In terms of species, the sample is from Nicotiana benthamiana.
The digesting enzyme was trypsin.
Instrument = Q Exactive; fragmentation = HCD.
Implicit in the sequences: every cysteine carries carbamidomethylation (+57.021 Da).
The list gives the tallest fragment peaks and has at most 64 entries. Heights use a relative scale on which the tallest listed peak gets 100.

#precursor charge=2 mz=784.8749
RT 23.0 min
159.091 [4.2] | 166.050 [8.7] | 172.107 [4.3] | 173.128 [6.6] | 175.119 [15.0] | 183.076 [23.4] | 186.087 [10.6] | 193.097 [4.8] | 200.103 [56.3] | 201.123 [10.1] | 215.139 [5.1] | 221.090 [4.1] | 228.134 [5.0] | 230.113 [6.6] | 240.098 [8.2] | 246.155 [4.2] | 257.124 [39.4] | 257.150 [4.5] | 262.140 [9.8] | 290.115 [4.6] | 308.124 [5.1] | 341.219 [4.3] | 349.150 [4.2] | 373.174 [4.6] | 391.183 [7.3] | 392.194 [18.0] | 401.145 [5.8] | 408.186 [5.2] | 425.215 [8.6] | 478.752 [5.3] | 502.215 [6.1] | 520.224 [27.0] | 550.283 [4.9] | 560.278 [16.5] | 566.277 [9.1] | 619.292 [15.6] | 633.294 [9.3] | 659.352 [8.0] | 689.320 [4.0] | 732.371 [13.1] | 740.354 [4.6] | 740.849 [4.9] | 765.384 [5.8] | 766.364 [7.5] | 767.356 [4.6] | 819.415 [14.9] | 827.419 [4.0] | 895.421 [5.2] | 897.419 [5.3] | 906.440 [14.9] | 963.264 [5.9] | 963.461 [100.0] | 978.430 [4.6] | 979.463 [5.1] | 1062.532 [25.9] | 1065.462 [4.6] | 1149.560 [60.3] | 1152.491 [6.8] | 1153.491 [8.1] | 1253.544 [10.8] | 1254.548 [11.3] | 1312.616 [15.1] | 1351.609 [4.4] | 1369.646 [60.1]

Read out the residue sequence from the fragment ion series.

The precursor has m/z 784.8749 and charge 2+, which gives a neutral mass of 1567.735 Da.

Series: y; read from: C-terminus; start: water plus a proton (19.018):
y2 262.140: +243.122 = possibly D + K, or R + S (order not shown)
y3 391.183: +129.043 = E
y4 520.224: +129.041 = E
y5 619.292: +99.068 = V
y6 732.371: +113.079 = L/I
y7 819.415: +87.044 = S
y8 906.440: +87.025 = S
y9 963.461: +57.021 = G
y10 1062.532: +99.071 = V
y11 1149.560: +87.028 = S
y12 1312.616: +163.056 = Y
y13 1369.646: +57.030 = G
Gap from the last y ion to MH+: 199.10 = possibly A + Q (order not shown)

Series: b; read from: N-terminus; start: a proton (1.007):
b2 200.103: +199.096 = possibly A + Q (order not shown)
b3 257.124: +57.021 = G

Partial sequence: [gap 199.096]GYSVGSSLVEE[gap 243.122]. Any L could be I.

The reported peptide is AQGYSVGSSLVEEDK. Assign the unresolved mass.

The gap of 199.096 is AQ, calculated 199.096.
The gap of 243.122 is DK, calculated 243.122.
Calculated mass 1567.737 Da; observed 1567.735 Da.

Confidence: 99%
Peak assignments:
- y2 +DK, 262.140
- y3 +E, 391.183
- y4 +E, 520.224
- y5 +V, 619.292
- y6 +L, 732.371
- y7 +S, 819.415
- y8 +S, 906.440
- y9 +G, 963.461
- y10 +V, 1062.532
- y11 +S, 1149.560
- y12 +Y, 1312.616
- y13 +G, 1369.646
- b2 +AQ, 200.103
- b3 +G, 257.124
- y3-H2O, 373.174
- y4-H2O, 502.215
- y11-H2O++, 566.277
- y14-H2O++, 740.354
- y14-NH3++, 740.849
- b2-NH3, 183.076
- b3-NH3, 240.098
- a2, 172.107
- internal SL-CO, 173.128
- internal QG, 186.087
- internal GY-CO, 193.097
- internal SL, 201.123
- internal GY, 221.090
- internal GYS-H2O, 290.115
- internal GYS, 308.124
- internal QGY, 349.150